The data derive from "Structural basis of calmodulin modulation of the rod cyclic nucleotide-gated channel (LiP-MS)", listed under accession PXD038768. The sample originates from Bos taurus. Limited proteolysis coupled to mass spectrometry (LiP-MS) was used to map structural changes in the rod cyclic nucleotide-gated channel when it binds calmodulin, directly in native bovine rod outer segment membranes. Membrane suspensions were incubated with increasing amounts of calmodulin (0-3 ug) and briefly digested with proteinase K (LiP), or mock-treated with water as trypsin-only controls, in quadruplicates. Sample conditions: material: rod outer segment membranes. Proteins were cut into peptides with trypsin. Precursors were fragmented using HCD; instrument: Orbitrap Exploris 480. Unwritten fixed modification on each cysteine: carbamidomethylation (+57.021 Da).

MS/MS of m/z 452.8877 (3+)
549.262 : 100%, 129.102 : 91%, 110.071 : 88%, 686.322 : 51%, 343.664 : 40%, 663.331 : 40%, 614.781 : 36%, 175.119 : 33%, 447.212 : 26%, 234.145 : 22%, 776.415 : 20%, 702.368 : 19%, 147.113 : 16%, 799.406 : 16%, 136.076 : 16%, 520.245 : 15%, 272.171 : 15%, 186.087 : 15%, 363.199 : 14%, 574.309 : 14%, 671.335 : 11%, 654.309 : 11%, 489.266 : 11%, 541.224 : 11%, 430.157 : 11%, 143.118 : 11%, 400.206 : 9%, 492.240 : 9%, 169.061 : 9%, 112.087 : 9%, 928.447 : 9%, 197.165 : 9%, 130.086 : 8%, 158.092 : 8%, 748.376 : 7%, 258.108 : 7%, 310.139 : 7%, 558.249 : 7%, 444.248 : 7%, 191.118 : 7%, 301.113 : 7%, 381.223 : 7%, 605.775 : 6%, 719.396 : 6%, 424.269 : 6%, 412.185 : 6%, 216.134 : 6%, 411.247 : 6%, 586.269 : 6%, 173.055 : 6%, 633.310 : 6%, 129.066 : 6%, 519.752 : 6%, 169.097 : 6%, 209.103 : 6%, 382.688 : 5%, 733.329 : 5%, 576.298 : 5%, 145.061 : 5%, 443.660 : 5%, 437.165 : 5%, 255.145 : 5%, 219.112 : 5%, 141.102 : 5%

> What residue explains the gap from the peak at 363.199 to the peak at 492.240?
Observed 129.041, residue mass 129.043, matched to glutamate (E).

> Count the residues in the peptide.
The peptide has 12 residues.

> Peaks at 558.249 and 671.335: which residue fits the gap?
Subtraction gives 113.086, which matches the residue mass of leucine or isoleucine (L/I) (113.084).

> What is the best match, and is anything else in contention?
KGDQELHGESTR
P(correct): 99%

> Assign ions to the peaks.
175.119 → y1+
363.199 → y3+
492.240 → y4+
549.262 → y5+
686.322 → y6+
343.664 → y6++
799.406 → y7+
400.206 → y7++
928.447 → y8+
586.269 → y10++
614.781 → y11++
558.249 → b5+
671.335 → b6+
158.092 → y1-NH3+
519.752 → y9-H2O++
520.245 → y9-NH3++
605.775 → y11-H2O++
169.097 → b2-NH3+
412.185 → b4-NH3+
541.224 → b5-NH3+
654.309 → b6-NH3+
447.212 → precursor-NH3+++
145.061 → internal-GD-CO
173.055 → internal-GD
258.108 → internal-QE
301.113 → internal-GDQ
430.157 → internal-GDQE
110.071 → imm(H)
112.087 → imm(R-NH3)

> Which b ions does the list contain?
b5 and b6.